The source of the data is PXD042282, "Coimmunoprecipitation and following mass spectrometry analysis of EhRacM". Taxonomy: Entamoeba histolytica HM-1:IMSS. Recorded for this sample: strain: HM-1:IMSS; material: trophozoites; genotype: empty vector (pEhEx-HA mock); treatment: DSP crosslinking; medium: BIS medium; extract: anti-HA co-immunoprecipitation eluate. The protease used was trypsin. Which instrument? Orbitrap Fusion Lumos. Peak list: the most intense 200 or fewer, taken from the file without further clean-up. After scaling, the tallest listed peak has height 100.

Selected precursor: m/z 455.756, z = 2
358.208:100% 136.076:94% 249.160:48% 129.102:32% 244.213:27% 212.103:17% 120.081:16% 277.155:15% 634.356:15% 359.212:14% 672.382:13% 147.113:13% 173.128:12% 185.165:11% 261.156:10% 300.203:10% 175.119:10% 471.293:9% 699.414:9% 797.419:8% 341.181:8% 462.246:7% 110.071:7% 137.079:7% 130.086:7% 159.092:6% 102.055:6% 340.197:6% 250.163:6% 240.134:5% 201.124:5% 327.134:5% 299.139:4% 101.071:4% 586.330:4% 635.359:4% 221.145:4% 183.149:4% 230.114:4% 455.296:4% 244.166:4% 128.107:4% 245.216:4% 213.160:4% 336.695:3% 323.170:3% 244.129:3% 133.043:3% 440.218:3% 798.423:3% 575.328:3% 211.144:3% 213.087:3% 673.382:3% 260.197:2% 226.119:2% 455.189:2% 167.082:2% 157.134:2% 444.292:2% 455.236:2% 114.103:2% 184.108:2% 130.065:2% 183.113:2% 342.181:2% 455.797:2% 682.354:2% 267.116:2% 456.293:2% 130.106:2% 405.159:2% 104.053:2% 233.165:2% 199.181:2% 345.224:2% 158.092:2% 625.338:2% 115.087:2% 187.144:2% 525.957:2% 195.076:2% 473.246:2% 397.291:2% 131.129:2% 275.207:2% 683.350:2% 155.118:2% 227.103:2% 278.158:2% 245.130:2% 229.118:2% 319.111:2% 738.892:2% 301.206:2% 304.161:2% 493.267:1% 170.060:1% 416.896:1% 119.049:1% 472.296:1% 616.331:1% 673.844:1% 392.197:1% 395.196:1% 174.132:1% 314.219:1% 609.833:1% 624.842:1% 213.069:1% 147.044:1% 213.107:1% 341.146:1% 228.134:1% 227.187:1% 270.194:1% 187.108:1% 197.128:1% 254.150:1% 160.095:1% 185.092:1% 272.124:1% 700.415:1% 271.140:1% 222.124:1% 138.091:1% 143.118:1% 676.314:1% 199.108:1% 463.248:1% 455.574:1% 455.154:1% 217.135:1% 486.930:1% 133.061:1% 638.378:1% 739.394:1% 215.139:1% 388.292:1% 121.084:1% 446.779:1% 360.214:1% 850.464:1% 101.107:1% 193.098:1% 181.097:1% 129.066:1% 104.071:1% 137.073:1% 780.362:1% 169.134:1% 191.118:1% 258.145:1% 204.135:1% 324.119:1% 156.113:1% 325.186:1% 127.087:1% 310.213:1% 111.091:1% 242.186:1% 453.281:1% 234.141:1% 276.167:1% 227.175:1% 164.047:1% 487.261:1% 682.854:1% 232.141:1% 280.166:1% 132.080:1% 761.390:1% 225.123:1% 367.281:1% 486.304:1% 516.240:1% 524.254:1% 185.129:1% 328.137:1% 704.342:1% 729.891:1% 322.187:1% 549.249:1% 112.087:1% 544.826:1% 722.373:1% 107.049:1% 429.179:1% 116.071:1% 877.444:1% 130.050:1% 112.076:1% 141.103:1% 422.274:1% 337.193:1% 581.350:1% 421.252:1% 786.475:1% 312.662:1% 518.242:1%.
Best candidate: LYYIPNK [99%]
Modified residues: none; Theoretical neutral mass: 909.4960 Da; Intensity explained: 55%; From protein: THO complex subunitTHOC2 C-terminal domain-containing protein (EHI_185590, C4M8D0); Taxon: Entamoeba histolytica; Precursor neutral mass: 909.497 Da
Peak assignments: imm. K = 101.11, y1-H2O = 129.10, y1-NH3 = 130.09, imm. Y = 136.08, imm. Y M+1 = 137.08, y1 = 147.11, internal IP-CO = 183.15, internal PN-CO = 184.11, internal IP = 211.14, internal PN = 212.10, internal PN M+1 = 213.11, y2-NH3 = 244.13, a2 = 249.16, a2 M+1 = 250.16, y2 = 261.16, b2 = 277.16, b2 M+1 = 278.16, internal YY-CO = 299.14, internal IPN = 325.19, internal YY = 327.13, internal YY M+1 = 328.14, y3-H2O = 340.20, y3-NH3 = 341.18, y3-NH3 M+1 = 342.18, y3 = 358.21, y3 M+1 = 359.21, y3 M+2 = 360.21, b3 = 440.22, y4-H2O = 453.28, y4 = 471.29, y4 M+1 = 472.30, y5 = 634.36, y5 M+1 = 635.36, y6 = 797.42, y6 M+1 = 798.42